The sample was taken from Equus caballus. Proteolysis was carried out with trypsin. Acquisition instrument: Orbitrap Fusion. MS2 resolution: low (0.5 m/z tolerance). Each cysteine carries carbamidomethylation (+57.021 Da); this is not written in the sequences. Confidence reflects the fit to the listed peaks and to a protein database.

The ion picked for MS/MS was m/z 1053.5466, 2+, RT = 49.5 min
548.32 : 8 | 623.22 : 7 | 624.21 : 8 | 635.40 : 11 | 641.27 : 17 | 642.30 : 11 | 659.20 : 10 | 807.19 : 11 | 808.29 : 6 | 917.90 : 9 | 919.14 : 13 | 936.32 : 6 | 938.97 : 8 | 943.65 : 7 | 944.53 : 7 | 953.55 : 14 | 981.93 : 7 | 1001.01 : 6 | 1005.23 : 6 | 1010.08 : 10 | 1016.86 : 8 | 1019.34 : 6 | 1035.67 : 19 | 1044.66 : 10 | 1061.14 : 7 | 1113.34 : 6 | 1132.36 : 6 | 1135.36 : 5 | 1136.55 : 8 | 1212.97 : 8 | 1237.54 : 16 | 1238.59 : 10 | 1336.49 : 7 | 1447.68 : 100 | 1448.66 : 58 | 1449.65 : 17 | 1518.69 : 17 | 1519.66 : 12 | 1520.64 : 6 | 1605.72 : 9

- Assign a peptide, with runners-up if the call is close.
  TVAQTSAPIWDETASFLIR
How sure: 99%

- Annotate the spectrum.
  y4+ = 548.32 | y5+ = 635.40 | b7-H2O+ = 641.27 | b7+ = 659.20 | y7+ = 807.19 | y7+ M+1 = 808.29 | y16++ = 917.90 | y8+ = 936.32 | y17++ = 953.55 | prec-H2O++ = 1044.66 | y10+ = 1237.54 | y10+ M+1 = 1238.59 | y12+ = 1447.68 | y12+ M+1 = 1448.66 | y13+ = 1518.69 | y13+ M+1 = 1519.66 | y14+ = 1605.72

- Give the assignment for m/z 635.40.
  It is y5+ at m/z 635.40: the last 5 residues (SFLIR), charge 1+.

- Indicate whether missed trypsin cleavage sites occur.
  No, none.